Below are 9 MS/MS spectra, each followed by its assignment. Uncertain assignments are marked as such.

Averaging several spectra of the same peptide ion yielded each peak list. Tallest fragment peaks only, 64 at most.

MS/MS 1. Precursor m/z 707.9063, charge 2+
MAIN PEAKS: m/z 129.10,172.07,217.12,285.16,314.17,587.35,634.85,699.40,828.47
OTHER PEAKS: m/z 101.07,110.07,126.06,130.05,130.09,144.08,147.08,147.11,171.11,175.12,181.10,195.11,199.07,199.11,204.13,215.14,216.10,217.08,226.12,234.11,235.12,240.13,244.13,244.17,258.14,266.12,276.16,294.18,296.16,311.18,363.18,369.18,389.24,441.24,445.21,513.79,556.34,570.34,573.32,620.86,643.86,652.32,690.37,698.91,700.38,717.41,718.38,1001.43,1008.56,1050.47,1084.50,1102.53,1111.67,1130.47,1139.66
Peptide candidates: {"PGRFELKPTLEK": 0.99}
Modified residues: none
Theoretical neutral mass: 1413.7980 Da
Intensity explained: 34%
Marked peaks:
y1: 147.11
y2: 276.16
y3: 389.24
b3: 311.18
b6: 700.38
b7: 828.47
b9^2: 513.79
b10: 1139.66
b10^2: 570.34
b11^2: 634.85
y1-H2O: 129.10
y1-NH3: 130.09
y2-H2O: 258.14
b9-H2O: 1008.56
a10: 1111.67
precursor-H2O^2: 698.91
int PTLE: 441.24
precursor-H2O^2+i: 699.40

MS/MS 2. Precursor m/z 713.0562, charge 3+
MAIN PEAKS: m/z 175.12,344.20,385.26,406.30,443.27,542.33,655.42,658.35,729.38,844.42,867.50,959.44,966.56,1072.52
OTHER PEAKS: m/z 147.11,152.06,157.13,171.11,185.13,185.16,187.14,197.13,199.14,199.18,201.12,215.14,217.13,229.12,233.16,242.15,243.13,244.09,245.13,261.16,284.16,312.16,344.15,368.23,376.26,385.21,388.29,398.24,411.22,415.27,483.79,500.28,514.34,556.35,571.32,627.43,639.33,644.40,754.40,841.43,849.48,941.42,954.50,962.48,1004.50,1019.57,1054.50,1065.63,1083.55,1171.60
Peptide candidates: {"PFVVVLPDVVIDDASADPLR": 0.99}
Modified residues: none
Theoretical neutral mass: 2136.1467 Da
Intensity explained: 75%
Marked peaks:
y1: 175.12
y3: 385.26
y4: 500.28
y5: 571.32
y6: 658.35
y7: 729.38
y8: 844.42
y9: 959.44
y10: 1072.52
y11: 1171.60
b2: 245.13
b3: 344.20
b4: 443.27
b5: 542.33
b6: 655.42
b8: 867.50
b9: 966.56
b10: 1065.63
y3-NH3: 368.23
y9-H2O: 941.42
b8-H2O: 849.48
a2: 217.13
a4: 415.27
a5: 514.34
a6: 627.43
int VV: 199.14
int ID-CO: 201.12
int ID: 229.12
int PDV: 312.16
int IDD: 344.15
int PDVV: 411.22
int PDVVID: 639.33

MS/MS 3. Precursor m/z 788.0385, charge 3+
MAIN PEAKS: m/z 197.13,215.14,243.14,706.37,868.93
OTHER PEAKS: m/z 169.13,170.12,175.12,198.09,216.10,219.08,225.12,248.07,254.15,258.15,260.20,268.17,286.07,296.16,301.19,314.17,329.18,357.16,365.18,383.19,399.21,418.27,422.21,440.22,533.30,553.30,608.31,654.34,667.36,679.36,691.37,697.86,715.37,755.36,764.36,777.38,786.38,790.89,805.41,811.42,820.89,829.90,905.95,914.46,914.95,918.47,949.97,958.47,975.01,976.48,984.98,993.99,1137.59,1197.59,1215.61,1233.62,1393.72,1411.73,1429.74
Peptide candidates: {"MT[Phospho]TIVDSNLPVARPSWDHSR": 0.60, "MTT[Phospho]IVDSNLPVARPSWDHSR": 0.30}
The doubt is over which residue is modified.
Marked peaks under the best match:
y1: 175.12
y3: 399.21
y11^2: 654.34
y14^2: 811.42
y15^2: 868.93
y16^2: 918.47
y17^2: 975.01

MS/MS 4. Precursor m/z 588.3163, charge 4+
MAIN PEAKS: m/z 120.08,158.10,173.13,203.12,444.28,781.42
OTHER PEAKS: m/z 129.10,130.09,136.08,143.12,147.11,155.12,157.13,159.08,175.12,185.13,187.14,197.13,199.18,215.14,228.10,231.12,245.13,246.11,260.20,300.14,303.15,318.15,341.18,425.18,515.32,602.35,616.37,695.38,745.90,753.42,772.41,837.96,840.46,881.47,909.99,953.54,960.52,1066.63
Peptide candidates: {"MVSLTGSIATGEHIISHTAPSIK": 0.99}
Modified residues: none
Theoretical neutral mass: 2349.2362 Da
Intensity explained: 67%
Marked peaks:
y1: 147.11
y2: 260.20
y4: 444.28
y5: 515.32
y6: 616.37
y7: 753.42
y8: 840.46
y9: 953.54
y10: 1066.63
y11^2: 602.35
y13^2: 695.38
y14^2: 745.90
y15^2: 781.42
y16^2: 837.96
y18^2: 909.99
y19^2: 960.52
b2: 231.12
b3: 318.15
y1-H2O: 129.10
y1-NH3: 130.09
y15-H2O^2: 772.41
b3-H2O: 300.14
a2: 203.12
int IA-CO: 157.13
int TG: 159.08
int IA: 185.13
int LT-CO: 187.14
int LT-H2O: 197.13
int LT: 215.14
int TGS-H2O: 228.10
int TGS: 246.11
int TGEH: 425.18

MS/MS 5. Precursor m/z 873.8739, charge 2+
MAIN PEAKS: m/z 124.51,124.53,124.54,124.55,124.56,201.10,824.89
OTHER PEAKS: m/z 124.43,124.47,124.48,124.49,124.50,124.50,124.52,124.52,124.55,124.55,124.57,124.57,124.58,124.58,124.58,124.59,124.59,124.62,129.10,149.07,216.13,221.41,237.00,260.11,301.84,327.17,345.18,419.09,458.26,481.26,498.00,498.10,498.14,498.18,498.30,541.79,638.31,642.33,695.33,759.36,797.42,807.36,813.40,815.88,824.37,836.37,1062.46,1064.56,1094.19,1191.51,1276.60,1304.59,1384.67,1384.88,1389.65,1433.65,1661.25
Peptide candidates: {"MQEQYRPEEIES[Phospho]K": 0.99}
Modified residues: phosphorylation on S12
Theoretical neutral mass: 1745.7332 Da
Intensity explained: 28%
Marked peaks:
b2: 260.11
b6: 836.37
b8: 1062.46
b9: 1191.51
b10: 1304.59
b11: 1433.65
y1-H2O: 129.10
y2-H3PO4: 216.13
y3-H3PO4: 345.18
y4-H3PO4: 458.26
y7-H3PO4: 813.40
y11-H3PO4: 1389.65
y11-H3PO4^2: 695.33
y12-H3PO4^2: 759.36
a10: 1276.60
precursor-H3PO4^2: 824.89

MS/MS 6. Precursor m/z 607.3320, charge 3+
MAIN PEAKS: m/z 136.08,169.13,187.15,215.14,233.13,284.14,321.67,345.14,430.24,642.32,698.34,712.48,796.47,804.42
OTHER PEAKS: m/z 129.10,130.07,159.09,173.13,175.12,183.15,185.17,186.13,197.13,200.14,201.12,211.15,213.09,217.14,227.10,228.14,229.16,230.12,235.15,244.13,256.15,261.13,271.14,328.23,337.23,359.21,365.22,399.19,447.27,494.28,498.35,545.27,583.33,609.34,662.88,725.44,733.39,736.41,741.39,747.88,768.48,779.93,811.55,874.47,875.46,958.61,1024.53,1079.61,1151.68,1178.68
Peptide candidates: {"NLRDLLAPWVPDAPSR": 0.99}
Modified residues: none
Theoretical neutral mass: 1818.9741 Da
Intensity explained: 34%
Marked peaks:
y1: 175.12
y3: 359.21
y4: 430.24
y5: 545.27
y6: 642.32
y6^2: 321.67
y7: 741.39
y9: 1024.53
b2: 228.14
b6: 725.44
b7: 796.47
b8^2: 447.27
b9: 1079.61
b10: 1178.68
b14^2: 779.93
a2: 200.14
a7: 768.48
immonium W: 159.09

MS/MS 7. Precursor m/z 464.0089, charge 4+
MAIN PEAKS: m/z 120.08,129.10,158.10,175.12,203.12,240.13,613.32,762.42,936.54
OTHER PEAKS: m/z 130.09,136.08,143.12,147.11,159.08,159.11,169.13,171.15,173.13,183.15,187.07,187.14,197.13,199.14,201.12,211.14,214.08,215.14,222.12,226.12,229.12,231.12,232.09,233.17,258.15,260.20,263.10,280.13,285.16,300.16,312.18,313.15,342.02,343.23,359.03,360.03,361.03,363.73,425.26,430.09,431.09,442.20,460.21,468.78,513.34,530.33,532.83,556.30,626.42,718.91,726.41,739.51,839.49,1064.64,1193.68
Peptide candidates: {"MVVSGSVEKPLLGMLHR": 0.99}
Modified residues: none
Theoretical neutral mass: 1852.0063 Da
Intensity explained: 53%
Marked peaks:
y1: 175.12
y2: 312.18
y3: 425.26
y4: 556.30
y5: 613.32
y6: 726.41
y7: 839.49
y8: 936.54
y8^2: 468.78
y9: 1064.64
y10: 1193.68
y13^2: 718.91
y14^2: 762.42
b2: 231.12
a2: 203.12
int VV-CO: 171.15
int PL-CO: 183.15
int VV: 199.14
int VE-CO: 201.12
int PL: 211.14
int SGS-H2O: 214.08
int VE: 229.12
int SGS: 232.09
int EK-H2O: 240.13
int EK: 258.15

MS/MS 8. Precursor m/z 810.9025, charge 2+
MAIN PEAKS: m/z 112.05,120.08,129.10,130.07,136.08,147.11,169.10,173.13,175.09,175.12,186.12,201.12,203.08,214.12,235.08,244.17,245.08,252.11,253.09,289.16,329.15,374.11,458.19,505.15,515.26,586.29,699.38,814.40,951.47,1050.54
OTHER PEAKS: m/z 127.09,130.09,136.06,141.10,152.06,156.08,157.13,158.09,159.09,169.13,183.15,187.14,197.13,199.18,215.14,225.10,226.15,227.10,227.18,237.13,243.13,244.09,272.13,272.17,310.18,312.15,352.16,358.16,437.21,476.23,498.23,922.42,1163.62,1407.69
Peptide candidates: {"NVDEIVHDLAPENR": 0.99}
Modified residues: none
Theoretical neutral mass: 1619.7903 Da
Intensity explained: 39%
Marked peaks:
y1: 175.12
y2: 289.16
y4: 515.26
y5: 586.29
y6: 699.38
y7: 814.40
y8: 951.47
y8^2: 476.23
y9: 1050.54
y10: 1163.62
y12: 1407.69
b2: 214.12
b3: 329.15
b4: 458.19
b8: 922.42
y1-NH3: 158.09
y2-NH3: 272.13
y4-NH3: 498.23
a2: 186.12
int VHD: 352.16
int DEI: 358.16
int HDLA: 437.21

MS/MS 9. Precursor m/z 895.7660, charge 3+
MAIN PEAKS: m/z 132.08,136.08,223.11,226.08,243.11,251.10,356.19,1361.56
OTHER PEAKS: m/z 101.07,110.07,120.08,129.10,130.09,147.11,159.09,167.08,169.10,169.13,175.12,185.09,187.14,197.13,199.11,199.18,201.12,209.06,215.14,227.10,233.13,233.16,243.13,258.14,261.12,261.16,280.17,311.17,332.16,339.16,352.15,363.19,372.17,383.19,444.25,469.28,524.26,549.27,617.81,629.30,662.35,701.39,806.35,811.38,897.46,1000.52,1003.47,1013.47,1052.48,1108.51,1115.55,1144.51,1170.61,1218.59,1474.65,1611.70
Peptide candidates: {"N[Deamidated]QLIITGVYAHIGC[Carbamidomethyl]MTTATDAFMR": 0.90}
Modified residues: deamidation on N1 and carbamidomethylation on C14
Theoretical neutral mass: 2684.2761 Da
Intensity explained: 30%
Marked peaks:
y1: 175.12
y4: 524.26
y7: 811.38
y9: 1013.47
y10: 1144.51
y12: 1361.56
y13: 1474.65
y14: 1611.70
y14^2: 806.35
y20^2: 1108.51
b2-H2O: 226.08
b3-H2O: 339.16
int TGV: 258.14
int YAH: 372.17
immonium Q: 101.07
immonium H: 110.07
immonium F: 120.08
immonium Y: 136.08

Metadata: The sample was sourced from Escherichia coli. Which fragmentation method? HCD.